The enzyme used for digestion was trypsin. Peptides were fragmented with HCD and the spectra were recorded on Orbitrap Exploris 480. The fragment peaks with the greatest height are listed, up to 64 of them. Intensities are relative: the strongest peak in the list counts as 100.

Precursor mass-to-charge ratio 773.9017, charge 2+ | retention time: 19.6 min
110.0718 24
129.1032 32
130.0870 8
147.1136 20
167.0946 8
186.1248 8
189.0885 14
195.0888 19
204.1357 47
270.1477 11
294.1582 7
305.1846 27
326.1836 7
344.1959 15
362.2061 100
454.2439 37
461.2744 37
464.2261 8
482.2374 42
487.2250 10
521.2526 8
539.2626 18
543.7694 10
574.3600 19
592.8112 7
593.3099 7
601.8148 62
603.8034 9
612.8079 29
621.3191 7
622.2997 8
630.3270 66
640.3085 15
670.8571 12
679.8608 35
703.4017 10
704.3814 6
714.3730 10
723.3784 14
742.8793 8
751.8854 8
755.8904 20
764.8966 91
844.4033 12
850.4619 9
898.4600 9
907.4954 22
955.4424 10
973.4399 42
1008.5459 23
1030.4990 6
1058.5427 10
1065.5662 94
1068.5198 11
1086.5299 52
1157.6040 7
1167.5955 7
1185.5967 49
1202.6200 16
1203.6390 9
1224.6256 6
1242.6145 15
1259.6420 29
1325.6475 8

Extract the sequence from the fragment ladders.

The precursor ion (m/z 773.9017, charge 2+) has a neutral mass of 1545.789 Da.

Reading the y ions from the C-terminus, with water plus a proton (19.018) as the start:
y1 147.1136: +128.0958 = K
y2 204.1357: +57.0221 = G
y3 305.1846: +101.0489 = T
y4 362.2061: +57.0215 = G
y5 461.2744: +99.0683 = V
y6 574.3600: +113.0856 = L/I
y7 703.4017: +129.0417 = E
y9 907.4954: +204.0937 = perhaps F + G (order unknown)
y10 1008.5459: +101.0505 = T
y11 1065.5662: +57.0203 = G
y12 1202.6200: +137.0538 = H
y13 1259.6420: +57.0220 = G
End of the y ladder to MH+: 287.15 = perhaps M + R (order unknown)

b-ion ladder, read starting at the N-terminus, from a single proton (1.007):
b2 189.0885: +188.0812 = perhaps G + M, or S + T (order unknown)
b? 482.2374: +293.1489 = perhaps H + R (order unknown)
b? 539.2626: +57.0252 = G
b? 640.3085: +101.0459 = T
b? 844.4033: +204.0948 = perhaps F + G (order unknown)
b? 973.4399: +129.0366 = E
b? 1086.5299: +113.0900 = L/I
b? 1185.5967: +99.0668 = V
b? 1242.6145: +57.0178 = G
Step from the last b ion to MH+ less water: 286.17 = an unresolved gap

From b 189.0885, y 1259.6420 and the neutral mass: 99.07 = V

Reading, N- to C-terminus: (188.0812 Da)VGHGT(204.0948 Da)ELVGTGK (unresolved stretches are given as masses). L = Leu or Ile.

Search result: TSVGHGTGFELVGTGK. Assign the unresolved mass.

The gap of 188.0812 is TS, calculated 188.080.
The gap of 204.0948 is GF, calculated 204.090.
Calculated mass 1545.779 Da; observed 1545.789 Da.

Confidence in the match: 0.99
Identified fragments: immonium H at 110.0718, y(1)-H2O+ at 129.1032, y(1)-NH3+ at 130.0870, y(1)+ at 147.1136, int(GH-CO) at 167.0946, y(2)-H2O+ at 186.1248, b(2)+ at 189.0885, int(GH) at 195.0888, y(2)+ at 204.1357, b(3)-H2O+ at 270.1477, int(VGH) at 294.1582, y(3)+ at 305.1846, y(4)-H2O+ at 344.1959, y(4)+ at 362.2061, a(5)+ at 454.2439, y(5)+ at 461.2744, b(5)-H2O+ at 464.2261, b(5)+ at 482.2374, b(10)++ at 487.2250, b(6)-H2O+ at 521.2526, b(6)+ at 539.2626, b(11)++ at 543.7694, y(6)+ at 574.3600, y(12)-H2O++ at 592.8112, y(12)-H2O++ 13C at 593.3099, y(12)++ at 601.8148, b(13)-H2O++ at 612.8079, y(13)-H2O++ at 621.3191, b(7)-H2O+ at 622.2997, y(13)++ at 630.3270, b(7)+ at 640.3085, y(14)-H2O++ at 670.8571, y(14)++ at 679.8608, y(7)+ at 703.4017, y(15)-H2O++ at 714.3730, y(15)++ at 723.3784, precursor-H2O++ at 764.8966, b(9)+ at 844.4033, y(9)+ at 907.4954, b(10)-H2O+ at 955.4424, b(10)+ at 973.4399, y(10)+ at 1008.5459, y(11)+ at 1065.5662, b(11)-H2O+ at 1068.5198, b(11)+ at 1086.5299, a(12)+ at 1157.6040, b(12)-H2O+ at 1167.5955, b(12)+ at 1185.5967, y(12)+ at 1202.6200, b(13)+ at 1242.6145, y(13)+ at 1259.6420, b(14)-H2O+ at 1325.6475